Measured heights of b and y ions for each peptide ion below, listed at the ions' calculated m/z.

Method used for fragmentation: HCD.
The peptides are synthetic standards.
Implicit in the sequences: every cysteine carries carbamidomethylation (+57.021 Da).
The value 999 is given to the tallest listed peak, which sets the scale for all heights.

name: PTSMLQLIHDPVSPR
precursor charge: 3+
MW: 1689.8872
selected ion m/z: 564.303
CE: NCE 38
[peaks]
[175.1190,42] <y1+>
[199.1077,91] <b2+>
[272.1717,47] <y2+>
[278.1661,7] <y5++>
[286.1397,46] <b3+>
[359.2037,47] <y3+>
[404.2090,87] <y7++>
[417.1802,33] <b4+>
[458.2722,21] <y4+>
[460.7511,20] <y8++>
[517.2931,18] <y9++>
[530.2643,31] <b5+>
[555.3250,999] <y5+>
[568.7921,9] <b10++>
[581.3224,21] <y10++>
[637.8644,35] <y11++>
[658.3229,49] <b6+>
[670.3519,140] <y6+>
[703.3846,21] <y12++>
[746.9007,35] <y13++>
[771.4069,28] <b7+>
[797.4245,33] <y14++>
[807.4108,259] <y7+>
[884.4910,7] <b8+>
[920.4948,136] <y8+>
[1033.5789,94] <y9+>
[1161.6375,60] <y10+>
[1274.7216,14] <y11+>

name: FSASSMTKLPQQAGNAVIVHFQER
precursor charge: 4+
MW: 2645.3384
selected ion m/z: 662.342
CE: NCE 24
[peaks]
[175.1190,41] <y1+>
[235.1077,432] <b2+>
[306.1448,43] <b3+>
[358.6774,39] <y5++>
[393.1768,100] <b4+>
[408.2116,36] <y6++>
[432.2201,29] <y3+>
[464.7536,50] <y7++>
[480.2089,31] <b5+>
[490.2600,15] <y13+++>
[514.2878,52] <y8++>
[549.8063,45] <y9++>
[565.2971,356] <y15+++>
[579.2885,75] <y4+>
[589.7974,58] <b11++>
[602.9918,45] <y16+++>
[606.8278,54] <y10++>
[611.2494,16] <b6+>
[635.3386,248] <y11++>
[645.6901,123] <y17+++>
[653.8267,282] <b12++>
[670.8571,250] <y12++>
[679.3727,416] <y18+++>
[689.3452,46] <b13++>
[716.3475,139] <y5+>
[723.0529,400] <y19+++>
[734.8864,192] <y13++>
[752.0635,636] <y20+++>
[781.0742,804] <y21+++>
[781.7354,806] <b22+++>
[798.9157,50] <y14++>
[804.7532,999] <y22+++>
[810.3959,55] <b16++>
[815.4158,112] <y6+>
[833.7639,255] <y23+++>
[840.3920,46] <b8+>
[847.4421,431] <y15++>
[859.9302,18] <b17++>
[903.9841,88] <y16++>
[928.4999,131] <y7+>
[953.4761,129] <b9+>
[1018.5554,35] <y18++>
[1027.5684,32] <y8+>
[1084.0757,16] <y19++>
[1269.6698,21] <y11+>

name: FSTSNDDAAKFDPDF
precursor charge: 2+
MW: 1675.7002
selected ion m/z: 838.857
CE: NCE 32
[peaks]
[166.0863,141] <y1+>
[235.1077,319] <b2+>
[281.1132,186] <y2+>
[336.1554,19] <b3+>
[378.1660,999] <y3+>
[423.1874,17] <b4+>
[493.1929,159] <y4+>
[519.2303,23] <b10++>
[537.2303,15] <b5+>
[652.2573,21] <b6+>
[767.2842,24] <b7+>
[768.3563,300] <y6+>
[839.3934,260] <y7+>
[909.3585,14] <b9+>
[910.4305,184] <y8+>
[1025.4574,155] <y9+>
[1037.4534,31] <b10+>
[1140.4844,120] <y10+>
[1184.5219,52] <b11+>
[1254.5273,96] <y11+>
[1299.5488,212] <b12+>
[1341.5593,113] <y12+>
[1442.6071,27] <y13+>
[1511.6285,14] <b14+>
[1529.6390,17] <y14+>

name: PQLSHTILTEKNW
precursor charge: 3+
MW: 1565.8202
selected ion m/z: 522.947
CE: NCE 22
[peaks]
[205.0972,174] <y1+>
[226.1186,263] <b2+>
[282.1505,136] <b5++>
[319.1401,162] <y2+>
[332.6743,761] <b6++>
[339.1663,48] <y5++>
[339.2027,21] <b3+>
[389.2163,953] <b7++>
[395.7083,110] <y6++>
[445.7584,601] <b8++>
[447.2350,97] <y3+>
[452.2504,21] <y7++>
[496.2822,99] <b9++>
[502.7742,78] <y8++>
[560.8035,83] <b10++>
[563.2936,206] <b5+>
[571.3036,43] <y9++>
[576.2776,164] <y4+>
[614.8196,94] <y10++>
[624.8510,256] <b11++>
[664.3413,185] <b6+>
[671.3617,452] <y11++>
[677.3253,733] <y5+>
[681.8724,296] <b12++>
[735.3910,205] <y12++>
[777.4254,111] <b7+>
[790.4094,999] <y6+>
[890.5094,41] <b8+>
[903.4935,167] <y7+>
[1004.5411,45] <y8+>
[1120.5997,33] <b10+>